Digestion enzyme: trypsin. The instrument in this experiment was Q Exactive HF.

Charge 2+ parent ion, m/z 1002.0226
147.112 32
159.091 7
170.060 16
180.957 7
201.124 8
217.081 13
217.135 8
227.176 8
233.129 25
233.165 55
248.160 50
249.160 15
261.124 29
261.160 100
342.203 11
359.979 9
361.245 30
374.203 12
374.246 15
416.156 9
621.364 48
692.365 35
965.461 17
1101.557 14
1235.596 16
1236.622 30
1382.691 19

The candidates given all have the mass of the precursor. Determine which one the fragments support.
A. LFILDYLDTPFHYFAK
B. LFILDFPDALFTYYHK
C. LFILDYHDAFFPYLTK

Option C. In terms of matched b and y ions, the counts are 3 for A, 3 for B and 9 for C.

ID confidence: 0.99
Marked peaks:
147.11: y1
227.18: internal IL
233.13: internal PY-CO
233.17: a2
248.16: y2
261.12: internal PY
261.16: b2
342.20: internal ILD
361.25: y3
374.25: b3
416.16: internal DYH
621.36: y5
1101.56: y9
1235.60: b10
1382.69: b11